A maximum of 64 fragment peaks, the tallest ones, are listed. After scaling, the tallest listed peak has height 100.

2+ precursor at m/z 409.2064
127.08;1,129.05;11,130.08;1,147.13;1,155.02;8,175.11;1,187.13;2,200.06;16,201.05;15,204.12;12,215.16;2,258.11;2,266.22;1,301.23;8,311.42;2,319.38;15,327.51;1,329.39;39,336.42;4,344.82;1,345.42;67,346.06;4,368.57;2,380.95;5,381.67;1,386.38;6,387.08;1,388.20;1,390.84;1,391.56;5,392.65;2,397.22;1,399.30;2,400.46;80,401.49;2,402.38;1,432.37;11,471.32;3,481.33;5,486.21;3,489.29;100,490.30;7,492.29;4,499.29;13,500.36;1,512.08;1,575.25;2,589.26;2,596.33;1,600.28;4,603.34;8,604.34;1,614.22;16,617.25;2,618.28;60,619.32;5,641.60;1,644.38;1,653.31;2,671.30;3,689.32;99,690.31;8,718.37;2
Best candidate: GAAEGLDGK
P(correct): 0.99
Chemical formula: C33H56N10O14
Calculated monoisotopic mass: 816.3977 Da
Error: +0.6 ppm
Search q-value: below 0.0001
Protein's organism: Bemisia tabaci
Neutral mass: 816.398 Da
Order not shown by the fragments: G8-K9
Fragment ions:
489.29 → y5
689.32 → y7
400.46 → parent-H2O++
345.42 → y7++
618.28 → y6
614.22 → b7
200.06 → b3
499.29 → b6
204.12 → y2
432.37 → y4
129.05 → b2
690.31 → y7 isotope
490.30 → y5 isotope
619.32 → y6 isotope
481.33 → b6-H2O
380.95 → y8++
600.28 → y6-H2O
500.36 → b6 isotope

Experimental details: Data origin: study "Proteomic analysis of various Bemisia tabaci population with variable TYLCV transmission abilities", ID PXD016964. The specimen is from Bemisia tabaci. Sample details: material: whole adult insects; medium: cotton seedlings. The peptides come from proteins digested with trypsin. Measured on LTQ Orbitrap Velos. Fragments were measured at unit resolution, so match them within 0.5 m/z.